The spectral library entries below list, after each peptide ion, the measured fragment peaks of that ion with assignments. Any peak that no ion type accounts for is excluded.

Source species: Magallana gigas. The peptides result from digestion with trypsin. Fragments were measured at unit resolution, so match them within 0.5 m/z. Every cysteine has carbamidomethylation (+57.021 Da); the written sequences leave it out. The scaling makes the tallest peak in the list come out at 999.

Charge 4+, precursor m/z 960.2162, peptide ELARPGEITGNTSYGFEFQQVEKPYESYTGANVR
516.31	272	y5
617.39	551	y6
618.46	254	y6 M+1
628.96	464	y11++
692.95	358	y12++
745.62	311	b14++
774.07	172	b15++
780.40	227	y7
847.39	240	b16++
867.61	248	y8
1008.74	337	y17++
1049.80	228	b19++
1073.38	286	y18++
1108.30	771	b29+++
1113.56	221	b20++
1151.22	480	b31+++
1163.26	266	b21++
1175.15	729	y20++
1227.85	999	b22++
1256.73	444	y11 or y21++
1291.96	813	b23++
Confidence: 99%

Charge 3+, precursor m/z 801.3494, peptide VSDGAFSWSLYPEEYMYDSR
540.20	154	y4
595.35	999	y9++
671.24	187	y5
676.90	910	y10++
776.75	454	y12++
834.31	196	y6
850.20	353	b8
866.57	276	b15++
913.58	340	y14++
963.49	189	y7
986.80	255	y15++
1050.42	674	b10
1051.54	565	b10 M+1
1152.12	204	y19++
1189.42	318	y9
1190.38	166	y9 M+1
1213.44	315	b11
1214.44	271	b11 M+1
Confidence: 99%

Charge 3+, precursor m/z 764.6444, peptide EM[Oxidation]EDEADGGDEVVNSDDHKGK
259.15	85	b2-H2O
450.91	84	y8++
469.39	38	y4
503.17	189	b4-H2O
504.19	49	b4-H2O M+1
521.30	31	b4
614.42	102	y11++
632.21	135	b5-H2O
633.28	44	b5-H2O M+1
700.52	138	y13++
703.21	153	b6-H2O
704.29	68	b6-H2O M+1
729.13	665	y14++
777.57	192	y15-H2O++
786.55	740	y15++ or y7
813.06	186	y16-H2O++
822.10	999	y16++
877.59	116	y17-H2O++
886.64	384	y17++
944.18	339	y18++
999.62	191	y9
1000.54	92	y9 M+1
1008.65	551	y19++
Confidence: 99%

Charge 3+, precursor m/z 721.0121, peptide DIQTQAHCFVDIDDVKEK
618.44	271	y5
645.26	368	y16+++
657.31	119	b6
733.47	255	y6
763.49	274	b13-H2O++
788.61	493	y13++
846.54	125	y7
852.72	369	y14++
903.19	977	y15++
961.43	337	y8
962.59	238	y8 M+1
967.18	999	y16++
Confidence: 99%